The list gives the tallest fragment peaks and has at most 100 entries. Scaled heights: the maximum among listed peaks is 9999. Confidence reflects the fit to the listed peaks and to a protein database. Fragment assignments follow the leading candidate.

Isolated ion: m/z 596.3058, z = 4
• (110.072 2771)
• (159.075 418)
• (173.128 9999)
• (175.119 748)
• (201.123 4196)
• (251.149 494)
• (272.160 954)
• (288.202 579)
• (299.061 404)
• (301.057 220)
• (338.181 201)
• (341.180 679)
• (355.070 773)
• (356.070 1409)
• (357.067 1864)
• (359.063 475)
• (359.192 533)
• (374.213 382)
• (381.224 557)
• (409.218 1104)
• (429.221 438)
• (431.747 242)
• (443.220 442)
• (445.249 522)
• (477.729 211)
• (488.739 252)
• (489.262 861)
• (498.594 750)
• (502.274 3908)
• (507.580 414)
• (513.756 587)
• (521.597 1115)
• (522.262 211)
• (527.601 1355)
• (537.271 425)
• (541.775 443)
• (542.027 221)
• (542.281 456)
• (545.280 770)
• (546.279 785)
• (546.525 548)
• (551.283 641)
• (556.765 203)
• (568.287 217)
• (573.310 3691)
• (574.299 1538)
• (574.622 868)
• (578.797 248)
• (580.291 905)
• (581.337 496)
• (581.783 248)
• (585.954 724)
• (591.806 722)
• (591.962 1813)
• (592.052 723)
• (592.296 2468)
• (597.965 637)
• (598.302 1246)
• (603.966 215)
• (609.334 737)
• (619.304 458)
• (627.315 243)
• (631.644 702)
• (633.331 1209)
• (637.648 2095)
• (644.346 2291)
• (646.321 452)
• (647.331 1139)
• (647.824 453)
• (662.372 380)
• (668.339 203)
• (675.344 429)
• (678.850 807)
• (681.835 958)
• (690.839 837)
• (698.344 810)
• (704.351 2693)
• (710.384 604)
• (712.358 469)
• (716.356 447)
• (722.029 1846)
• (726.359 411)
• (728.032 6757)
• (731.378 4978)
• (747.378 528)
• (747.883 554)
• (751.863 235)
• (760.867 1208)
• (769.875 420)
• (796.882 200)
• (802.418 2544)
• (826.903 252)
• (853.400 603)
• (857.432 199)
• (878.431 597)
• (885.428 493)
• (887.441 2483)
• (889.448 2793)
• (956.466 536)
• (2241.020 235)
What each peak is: 175.12 = y(1), 374.21 = y(3), 445.25 = y(4), 502.27 = y(5), 573.31 = y(6), 644.35 = y(7), 731.38 = y(8), 802.42 = y(9), 889.45 = y(10), 513.76 = y(11)^2+, 619.30 = y(14)^2+, 760.87 = y(17)^2+, 507.58 = y(17)^3+, 887.44 = y(19)^2+, 591.96 = y(19)^3+, 637.65 = y(20)^3+, 675.34 = y(21)^3+, 704.35 = y(22)^3+, 728.03 = y(23)^3+, 546.28 = y(23)^4+, 201.12 = b(2), 272.16 = b(3), 359.19 = b(4), 609.33 = b(6), 431.75 = b(8)^2+, 678.85 = b(14)^2+, 747.38 = b(15)^2+, 498.59 = b(15)^3+, 527.60 = b(16)^3+, 551.28 = b(17)^3+, 580.29 = b(18)^3+, 603.97 = b(19)^3+, 627.32 = y(7)-NH3, 581.78 = y(13)-H2O^2+, 751.86 = y(17)-H2O^2+, 878.43 = y(19)-H2O^2+, 341.18 = b(4)-H2O, 173.13 = a(2), 581.34 = a(6), 591.81 = p-H2O^4+, 592.05 = p-NH3^4+, 159.08 = internal AS, 251.15 = internal LH, 338.18 = internal SLH, 409.22 = internal ASLH, 110.07 = immonium H, 546.53 = y(23)^4+ isotope, 592.30 = y(19)^3+ isotope, 747.88 = b(15)^2+ isotope
Top hit: SLASLHPRPGEGPGHSASAAGAQAR (0.99)
Chemical formula: C99H160N36O33
Monoisotopic mass: 2381.1949 Da
Share of listed intensity explained: 71%
Cleavages seen: 17 of 24
Protein: Zinc finger protein 219 (ZNF219, Q9P2Y4)
Organism: Homo sapiens
Precursor neutral mass: 2381.194 Da
Order not shown by the fragments: S1-L2, P7-R8, P9-E11, G12-G14, Q23-A24

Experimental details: organism=Homo sapiens. Fragmentation type: HCD.